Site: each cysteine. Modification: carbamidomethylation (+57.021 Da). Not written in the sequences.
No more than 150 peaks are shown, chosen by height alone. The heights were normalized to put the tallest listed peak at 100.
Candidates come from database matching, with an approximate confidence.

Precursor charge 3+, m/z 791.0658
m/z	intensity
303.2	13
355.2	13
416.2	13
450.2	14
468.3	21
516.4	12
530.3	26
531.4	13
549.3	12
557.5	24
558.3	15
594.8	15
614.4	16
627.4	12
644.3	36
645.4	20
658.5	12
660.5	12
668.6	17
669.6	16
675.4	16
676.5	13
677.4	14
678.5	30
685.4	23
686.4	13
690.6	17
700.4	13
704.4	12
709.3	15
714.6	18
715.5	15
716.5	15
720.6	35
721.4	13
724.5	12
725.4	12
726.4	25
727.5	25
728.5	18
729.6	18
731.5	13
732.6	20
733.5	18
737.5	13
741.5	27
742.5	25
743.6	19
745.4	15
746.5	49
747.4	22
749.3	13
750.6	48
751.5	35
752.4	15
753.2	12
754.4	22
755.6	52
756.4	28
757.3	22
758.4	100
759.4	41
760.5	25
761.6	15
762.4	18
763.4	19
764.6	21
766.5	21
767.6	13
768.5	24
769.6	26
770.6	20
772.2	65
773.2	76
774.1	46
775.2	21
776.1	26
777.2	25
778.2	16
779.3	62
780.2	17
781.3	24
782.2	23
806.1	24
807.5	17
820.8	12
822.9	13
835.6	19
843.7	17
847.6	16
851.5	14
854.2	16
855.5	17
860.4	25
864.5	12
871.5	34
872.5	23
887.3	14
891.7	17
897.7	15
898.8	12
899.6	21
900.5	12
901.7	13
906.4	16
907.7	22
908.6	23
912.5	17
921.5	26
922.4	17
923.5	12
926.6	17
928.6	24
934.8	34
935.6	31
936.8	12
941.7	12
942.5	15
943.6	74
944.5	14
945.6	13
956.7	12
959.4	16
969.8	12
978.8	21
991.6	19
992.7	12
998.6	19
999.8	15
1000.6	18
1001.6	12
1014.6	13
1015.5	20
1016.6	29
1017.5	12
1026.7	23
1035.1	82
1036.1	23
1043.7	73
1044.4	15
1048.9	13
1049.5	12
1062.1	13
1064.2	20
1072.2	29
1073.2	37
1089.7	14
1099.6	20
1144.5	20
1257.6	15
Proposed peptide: DGISIAQTTEGALNEINNNLQR, 99%
PTMs: none | Monoisotopic mass: 2370.1775 Da | Mass error: -0.8 ppm | Neutral mass: 2370.176 Da | Termini: one end was not made by the enzyme | Residues the ladder does not order: D1-I3, S4-I5, A6-Q7, T8-E10, G11-A12, Q21-R22
Fragment annotation:
y2+ 303.2
b4-H2O+ 355.2
y3+ 416.2
y4+ 530.3
y5+ 644.3
y5+ isotope 645.4
y12++ 678.5
b7+ 685.4
b15++ 750.6
y6+ 758.4
y6+ isotope 759.4
b16++ 807.5
b17++ 864.5
y7+ 871.5
y7+ isotope 872.5
b18++ 921.5
y17++ 943.6
y8+ 1000.6
y8+ isotope 1001.6
b10+ 1016.6
b10+ isotope 1017.5
b20++ 1035.1
y19++ 1043.7
b12+ 1144.5
b13+ 1257.6

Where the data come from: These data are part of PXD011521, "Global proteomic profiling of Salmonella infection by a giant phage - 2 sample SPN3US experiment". Digest: trypsin. Note that the instrument was LTQ Orbitrap Velos. Fragment tolerance: 0.5 m/z.